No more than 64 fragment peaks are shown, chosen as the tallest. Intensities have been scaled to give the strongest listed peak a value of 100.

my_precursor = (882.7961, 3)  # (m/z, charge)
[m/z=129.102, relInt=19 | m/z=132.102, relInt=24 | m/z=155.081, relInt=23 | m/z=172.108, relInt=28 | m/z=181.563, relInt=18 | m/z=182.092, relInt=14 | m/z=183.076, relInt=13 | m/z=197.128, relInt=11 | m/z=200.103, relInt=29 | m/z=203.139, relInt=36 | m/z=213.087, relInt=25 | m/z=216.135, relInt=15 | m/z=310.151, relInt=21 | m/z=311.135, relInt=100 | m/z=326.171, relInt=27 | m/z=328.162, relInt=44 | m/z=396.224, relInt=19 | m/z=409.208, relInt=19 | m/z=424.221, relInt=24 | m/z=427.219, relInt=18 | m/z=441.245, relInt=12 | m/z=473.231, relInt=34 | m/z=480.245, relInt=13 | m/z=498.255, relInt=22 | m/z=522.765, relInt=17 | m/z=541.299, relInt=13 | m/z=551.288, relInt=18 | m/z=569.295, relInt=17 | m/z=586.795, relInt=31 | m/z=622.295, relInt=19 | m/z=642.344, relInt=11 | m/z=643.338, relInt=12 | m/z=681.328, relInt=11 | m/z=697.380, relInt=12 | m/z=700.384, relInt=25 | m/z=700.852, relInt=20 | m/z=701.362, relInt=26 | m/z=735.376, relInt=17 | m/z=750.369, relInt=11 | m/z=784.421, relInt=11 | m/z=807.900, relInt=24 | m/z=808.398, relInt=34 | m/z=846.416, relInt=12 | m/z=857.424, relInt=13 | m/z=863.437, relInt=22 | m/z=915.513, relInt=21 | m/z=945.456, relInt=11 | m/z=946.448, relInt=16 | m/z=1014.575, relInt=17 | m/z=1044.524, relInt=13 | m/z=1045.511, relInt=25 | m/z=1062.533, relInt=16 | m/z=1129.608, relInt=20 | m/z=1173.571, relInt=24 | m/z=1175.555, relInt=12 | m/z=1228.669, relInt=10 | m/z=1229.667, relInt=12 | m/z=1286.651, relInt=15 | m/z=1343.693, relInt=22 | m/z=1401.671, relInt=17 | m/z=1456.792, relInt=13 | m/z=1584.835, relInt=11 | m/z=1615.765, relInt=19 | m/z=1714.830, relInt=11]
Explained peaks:
132.10: y1
172.11: a2
182.09: b2-H2O
183.08: b2-NH3
200.10: b2
203.14: y2
213.09: internal PD
216.14: internal SK
310.15: b3-H2O
311.14: b3-NH3
326.17: internal PDL
328.16: b3
424.22: b4-NH3
427.22: internal PDLT
441.25: b4
473.23: b8-H2O 2+
498.26: internal PDLTA
522.77: b9-H2O 2+
551.29: b5-H2O
569.30: b5
586.80: b10-H2O 2+
643.34: b11-H2O 2+
681.33: b6-NH3
700.38: y7
700.85: b12-H2O 2+
784.42: y15-NH3 2+
807.90: b14-H2O 2+
808.40: b7-H2O
857.42: b15-H2O 2+
915.51: y9
945.46: b8-H2O
946.45: b8-NH3
1014.58: y10
1044.52: b9-H2O
1045.51: b9-NH3
1062.53: b9
1129.61: y11
1173.57: b10-NH3
1228.67: y12
1229.67: y12 isotope
1286.65: b11-NH3
1343.69: y13
1401.67: b12-NH3
1456.79: y14
1584.84: y15
1615.77: b14-NH3
1714.83: b15-NH3
Candidates:
1. QAQIQEQHVQIDVDVSKPDLTAAL	99%
Modifications: none
Mass error: +0.2 ppm
Intensity explained: 78%
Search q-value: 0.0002
Protein: Vimentin (VIM, P08670)

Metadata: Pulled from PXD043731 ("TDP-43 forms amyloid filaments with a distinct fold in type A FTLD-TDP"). Derived from Homo sapiens. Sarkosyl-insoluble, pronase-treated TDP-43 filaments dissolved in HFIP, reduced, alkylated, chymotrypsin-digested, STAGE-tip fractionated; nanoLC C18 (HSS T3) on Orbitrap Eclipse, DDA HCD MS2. Peptides were generated by digestion with chymotrypsin. Instrument and fragmentation method: Orbitrap Eclipse, HCD.